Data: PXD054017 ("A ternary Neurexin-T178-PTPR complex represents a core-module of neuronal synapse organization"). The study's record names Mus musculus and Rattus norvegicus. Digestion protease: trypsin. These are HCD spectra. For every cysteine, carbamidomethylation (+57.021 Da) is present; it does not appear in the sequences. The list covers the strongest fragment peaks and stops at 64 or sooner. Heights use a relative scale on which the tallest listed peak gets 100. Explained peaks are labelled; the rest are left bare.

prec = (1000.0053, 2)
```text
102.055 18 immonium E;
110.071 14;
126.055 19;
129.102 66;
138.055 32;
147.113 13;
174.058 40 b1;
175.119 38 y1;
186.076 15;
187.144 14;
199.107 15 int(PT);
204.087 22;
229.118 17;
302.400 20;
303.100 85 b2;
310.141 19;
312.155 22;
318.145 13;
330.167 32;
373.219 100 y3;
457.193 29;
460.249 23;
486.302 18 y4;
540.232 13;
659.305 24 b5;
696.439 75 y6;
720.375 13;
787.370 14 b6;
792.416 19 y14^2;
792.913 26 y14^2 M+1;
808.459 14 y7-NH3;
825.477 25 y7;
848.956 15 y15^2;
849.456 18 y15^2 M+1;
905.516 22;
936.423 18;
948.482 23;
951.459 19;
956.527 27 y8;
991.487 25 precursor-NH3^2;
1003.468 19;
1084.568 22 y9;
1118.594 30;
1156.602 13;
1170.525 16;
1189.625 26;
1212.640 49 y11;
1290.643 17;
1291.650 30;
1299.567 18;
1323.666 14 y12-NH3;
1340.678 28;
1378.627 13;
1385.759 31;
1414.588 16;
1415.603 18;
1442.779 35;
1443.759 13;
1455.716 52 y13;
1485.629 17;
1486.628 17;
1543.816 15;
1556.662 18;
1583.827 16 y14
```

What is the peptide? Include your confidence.
(+42.01)-MEIKDQGAQMEPLLPTR
Match probability: 0.99
Could also be: n/a

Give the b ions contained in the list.
b1, b2, b5 and b6.